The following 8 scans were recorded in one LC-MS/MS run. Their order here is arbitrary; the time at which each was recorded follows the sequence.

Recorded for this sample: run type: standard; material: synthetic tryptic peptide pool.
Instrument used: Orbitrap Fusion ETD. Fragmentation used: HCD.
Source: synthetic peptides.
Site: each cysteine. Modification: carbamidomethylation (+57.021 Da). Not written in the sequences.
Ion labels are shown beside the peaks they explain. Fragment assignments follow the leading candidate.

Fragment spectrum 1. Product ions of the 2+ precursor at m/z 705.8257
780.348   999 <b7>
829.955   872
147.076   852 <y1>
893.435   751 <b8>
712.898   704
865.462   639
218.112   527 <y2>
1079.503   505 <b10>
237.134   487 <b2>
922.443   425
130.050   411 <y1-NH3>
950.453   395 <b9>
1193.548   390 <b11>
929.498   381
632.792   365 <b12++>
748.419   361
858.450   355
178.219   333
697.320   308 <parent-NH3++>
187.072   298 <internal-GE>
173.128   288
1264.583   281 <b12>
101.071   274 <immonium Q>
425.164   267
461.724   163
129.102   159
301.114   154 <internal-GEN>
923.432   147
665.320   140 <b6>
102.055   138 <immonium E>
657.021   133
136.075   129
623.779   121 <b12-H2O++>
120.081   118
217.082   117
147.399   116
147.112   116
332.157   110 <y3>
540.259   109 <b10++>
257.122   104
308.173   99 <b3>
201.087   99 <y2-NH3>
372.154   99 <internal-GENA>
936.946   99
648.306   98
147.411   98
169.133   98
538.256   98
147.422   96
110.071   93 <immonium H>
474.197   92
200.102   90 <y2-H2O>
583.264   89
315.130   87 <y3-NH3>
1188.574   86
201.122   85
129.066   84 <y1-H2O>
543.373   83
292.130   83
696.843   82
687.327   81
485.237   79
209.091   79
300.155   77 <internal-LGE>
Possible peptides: {"VHAEDLDLGENAQ": "high, 99%"}
RT: 27.4 min

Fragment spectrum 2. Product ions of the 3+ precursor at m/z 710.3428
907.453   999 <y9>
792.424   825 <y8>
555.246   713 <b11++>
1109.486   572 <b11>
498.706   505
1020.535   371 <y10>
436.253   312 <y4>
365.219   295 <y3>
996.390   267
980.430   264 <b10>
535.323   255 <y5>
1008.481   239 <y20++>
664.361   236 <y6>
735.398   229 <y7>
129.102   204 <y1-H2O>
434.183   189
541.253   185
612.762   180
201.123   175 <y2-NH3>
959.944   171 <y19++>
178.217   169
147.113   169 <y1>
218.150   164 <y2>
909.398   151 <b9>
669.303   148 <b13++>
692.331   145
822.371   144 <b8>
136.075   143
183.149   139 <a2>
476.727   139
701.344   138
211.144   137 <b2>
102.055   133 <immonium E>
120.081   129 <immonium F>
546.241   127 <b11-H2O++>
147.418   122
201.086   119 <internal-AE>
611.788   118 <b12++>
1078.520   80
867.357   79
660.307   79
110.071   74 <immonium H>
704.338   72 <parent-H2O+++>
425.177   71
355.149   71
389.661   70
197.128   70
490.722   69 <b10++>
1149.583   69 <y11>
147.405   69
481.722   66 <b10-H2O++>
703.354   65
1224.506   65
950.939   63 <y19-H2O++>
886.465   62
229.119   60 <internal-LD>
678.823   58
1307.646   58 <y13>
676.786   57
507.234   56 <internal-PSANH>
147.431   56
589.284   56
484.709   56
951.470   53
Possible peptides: {"LPSANHSDSAELDGAEVAFAK": "high, 99%"}
RT: 32.8 min

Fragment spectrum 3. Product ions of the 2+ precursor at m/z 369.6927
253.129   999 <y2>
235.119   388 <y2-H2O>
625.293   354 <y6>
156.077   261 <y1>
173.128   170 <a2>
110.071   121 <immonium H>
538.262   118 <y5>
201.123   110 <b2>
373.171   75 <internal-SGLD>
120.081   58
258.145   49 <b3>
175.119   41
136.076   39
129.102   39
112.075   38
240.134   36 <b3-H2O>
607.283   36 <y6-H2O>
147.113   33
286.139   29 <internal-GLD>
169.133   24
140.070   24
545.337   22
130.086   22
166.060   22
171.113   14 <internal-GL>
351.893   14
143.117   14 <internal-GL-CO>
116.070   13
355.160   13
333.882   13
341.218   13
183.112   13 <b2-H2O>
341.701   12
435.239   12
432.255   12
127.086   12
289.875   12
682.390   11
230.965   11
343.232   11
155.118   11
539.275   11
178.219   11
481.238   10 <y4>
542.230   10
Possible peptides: {"ISGLDPH": "high, 98%"}
RT: 20.5 min

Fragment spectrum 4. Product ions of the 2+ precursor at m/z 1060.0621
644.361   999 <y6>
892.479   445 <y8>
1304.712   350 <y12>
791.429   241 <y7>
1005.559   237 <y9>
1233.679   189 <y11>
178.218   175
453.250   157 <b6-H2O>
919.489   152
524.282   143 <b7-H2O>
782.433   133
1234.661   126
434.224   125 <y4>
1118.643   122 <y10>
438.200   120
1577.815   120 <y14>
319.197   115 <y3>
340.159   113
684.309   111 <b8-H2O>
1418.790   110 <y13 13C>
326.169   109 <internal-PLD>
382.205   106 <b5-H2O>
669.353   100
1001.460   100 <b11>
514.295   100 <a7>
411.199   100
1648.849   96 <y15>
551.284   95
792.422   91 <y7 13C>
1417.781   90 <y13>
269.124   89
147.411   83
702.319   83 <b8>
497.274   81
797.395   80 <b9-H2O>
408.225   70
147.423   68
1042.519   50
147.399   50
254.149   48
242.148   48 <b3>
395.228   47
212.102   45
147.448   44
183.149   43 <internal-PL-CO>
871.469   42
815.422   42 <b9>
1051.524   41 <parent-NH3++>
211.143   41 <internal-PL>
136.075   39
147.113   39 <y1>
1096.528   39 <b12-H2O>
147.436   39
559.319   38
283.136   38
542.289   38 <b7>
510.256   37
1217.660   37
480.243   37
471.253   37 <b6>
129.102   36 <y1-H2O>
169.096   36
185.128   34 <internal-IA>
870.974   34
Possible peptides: {"LGAGTAACIADLITFPLDTAK": "high, 99%"}
RT: 58.9 min

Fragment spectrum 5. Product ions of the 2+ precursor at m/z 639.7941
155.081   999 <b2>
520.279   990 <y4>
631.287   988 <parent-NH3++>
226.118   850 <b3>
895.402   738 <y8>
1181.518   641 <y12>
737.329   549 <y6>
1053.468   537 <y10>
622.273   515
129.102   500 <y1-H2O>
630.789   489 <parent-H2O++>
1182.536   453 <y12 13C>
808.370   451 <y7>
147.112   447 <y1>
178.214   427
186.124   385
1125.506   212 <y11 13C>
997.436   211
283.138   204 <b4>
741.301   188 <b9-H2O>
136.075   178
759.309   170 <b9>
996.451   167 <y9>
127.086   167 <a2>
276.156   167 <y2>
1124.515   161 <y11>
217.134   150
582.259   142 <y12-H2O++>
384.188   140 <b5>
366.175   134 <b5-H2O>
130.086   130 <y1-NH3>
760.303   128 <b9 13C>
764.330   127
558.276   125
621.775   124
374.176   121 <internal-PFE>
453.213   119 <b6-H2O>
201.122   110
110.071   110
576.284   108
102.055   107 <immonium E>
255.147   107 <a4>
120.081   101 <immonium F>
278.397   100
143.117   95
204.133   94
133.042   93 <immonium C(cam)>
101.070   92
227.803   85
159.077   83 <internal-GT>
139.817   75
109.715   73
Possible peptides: {"PGAGTSAGCPFEK": "high, 99%"}
RT: 20.5 min

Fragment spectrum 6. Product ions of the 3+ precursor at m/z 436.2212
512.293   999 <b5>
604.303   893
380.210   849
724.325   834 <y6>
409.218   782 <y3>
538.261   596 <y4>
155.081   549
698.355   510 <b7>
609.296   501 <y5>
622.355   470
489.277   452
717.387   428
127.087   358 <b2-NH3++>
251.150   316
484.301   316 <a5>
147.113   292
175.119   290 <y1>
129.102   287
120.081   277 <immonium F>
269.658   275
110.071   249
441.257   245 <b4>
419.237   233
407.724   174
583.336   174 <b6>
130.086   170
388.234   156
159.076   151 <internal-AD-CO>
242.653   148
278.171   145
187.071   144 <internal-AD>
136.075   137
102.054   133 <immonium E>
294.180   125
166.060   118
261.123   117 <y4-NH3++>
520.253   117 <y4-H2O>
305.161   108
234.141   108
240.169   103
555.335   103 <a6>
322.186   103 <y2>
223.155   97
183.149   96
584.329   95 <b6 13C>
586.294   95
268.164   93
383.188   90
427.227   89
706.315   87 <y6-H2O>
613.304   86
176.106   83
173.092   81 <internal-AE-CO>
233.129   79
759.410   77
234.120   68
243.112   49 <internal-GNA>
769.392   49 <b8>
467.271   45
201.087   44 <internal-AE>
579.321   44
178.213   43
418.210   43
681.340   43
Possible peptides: {"LRGNAADAESFR": "high, 99%"}
RT: 18.9 min

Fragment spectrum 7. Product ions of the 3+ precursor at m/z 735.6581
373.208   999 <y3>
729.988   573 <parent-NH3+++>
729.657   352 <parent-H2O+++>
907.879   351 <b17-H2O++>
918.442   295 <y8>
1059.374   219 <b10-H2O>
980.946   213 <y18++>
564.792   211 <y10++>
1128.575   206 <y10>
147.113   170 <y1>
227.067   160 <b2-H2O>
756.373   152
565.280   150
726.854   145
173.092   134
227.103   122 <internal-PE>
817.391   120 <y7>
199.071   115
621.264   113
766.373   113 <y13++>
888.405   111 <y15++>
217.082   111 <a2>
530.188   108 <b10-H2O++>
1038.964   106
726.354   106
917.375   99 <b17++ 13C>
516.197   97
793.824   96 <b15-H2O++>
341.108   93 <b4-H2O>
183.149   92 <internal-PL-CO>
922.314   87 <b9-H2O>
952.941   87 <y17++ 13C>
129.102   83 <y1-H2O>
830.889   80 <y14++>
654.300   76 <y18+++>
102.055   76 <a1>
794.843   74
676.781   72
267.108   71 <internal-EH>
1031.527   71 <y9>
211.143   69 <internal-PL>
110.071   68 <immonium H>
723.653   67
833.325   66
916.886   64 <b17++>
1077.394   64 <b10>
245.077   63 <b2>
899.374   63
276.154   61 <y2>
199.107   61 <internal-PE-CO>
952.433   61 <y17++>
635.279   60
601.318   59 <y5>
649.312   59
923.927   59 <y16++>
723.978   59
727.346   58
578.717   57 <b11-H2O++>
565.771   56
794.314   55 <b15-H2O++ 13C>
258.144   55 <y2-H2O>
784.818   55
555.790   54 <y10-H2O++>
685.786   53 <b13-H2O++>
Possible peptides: {"EDGGADEHEHPLTSELDPEK": "high, 99%"}
RT: 25.1 min

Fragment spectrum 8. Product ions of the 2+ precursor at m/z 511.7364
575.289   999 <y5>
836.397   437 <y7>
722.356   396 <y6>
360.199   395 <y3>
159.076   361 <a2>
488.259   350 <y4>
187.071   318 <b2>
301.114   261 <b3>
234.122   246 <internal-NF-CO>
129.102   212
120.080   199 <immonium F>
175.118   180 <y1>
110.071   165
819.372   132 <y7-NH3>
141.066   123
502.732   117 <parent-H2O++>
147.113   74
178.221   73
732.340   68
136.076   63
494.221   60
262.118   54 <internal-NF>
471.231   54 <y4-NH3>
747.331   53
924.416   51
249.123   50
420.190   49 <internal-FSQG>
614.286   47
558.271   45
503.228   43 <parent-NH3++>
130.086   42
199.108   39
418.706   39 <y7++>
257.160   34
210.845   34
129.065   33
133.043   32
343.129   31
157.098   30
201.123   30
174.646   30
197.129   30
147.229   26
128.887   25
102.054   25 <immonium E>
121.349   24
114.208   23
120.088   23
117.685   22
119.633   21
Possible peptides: {"GENFSQGQR": "high, 99%"}
RT: 12.5 min